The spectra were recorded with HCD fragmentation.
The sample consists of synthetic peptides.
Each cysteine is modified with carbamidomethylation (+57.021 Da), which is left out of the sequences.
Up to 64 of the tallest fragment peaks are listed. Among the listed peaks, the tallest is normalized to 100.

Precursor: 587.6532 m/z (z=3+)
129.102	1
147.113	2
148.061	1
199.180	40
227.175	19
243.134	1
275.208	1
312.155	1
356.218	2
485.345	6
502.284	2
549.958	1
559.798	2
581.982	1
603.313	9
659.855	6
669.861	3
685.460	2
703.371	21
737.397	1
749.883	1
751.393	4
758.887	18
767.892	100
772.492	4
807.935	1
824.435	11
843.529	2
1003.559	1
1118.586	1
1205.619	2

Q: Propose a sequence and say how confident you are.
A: LIESLSDCASSLPIKK, probability 0.99

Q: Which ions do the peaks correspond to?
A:
- 767.892: y14++
- 199.180: a2+
- 703.371: y13++
- 227.175: b2+
- 758.887: y14-H2O++
- 824.435: y15++
- 603.313: y11++
- 485.345: y4+
- 659.855: y12++
- 772.492: y7+
- 356.218: b3+
- 843.529: y8+
- 559.798: y10++
- 685.460: y6+
- 1205.619: y11+
- 502.284: y9++
- 147.113: y1+
- 1003.559: y9+
- 549.958: y15+++
- 1118.586: y10+
- 275.208: y2+
- 243.134: internal IE
- 129.102: y1-H2O+
- 581.982: prec-NH3+++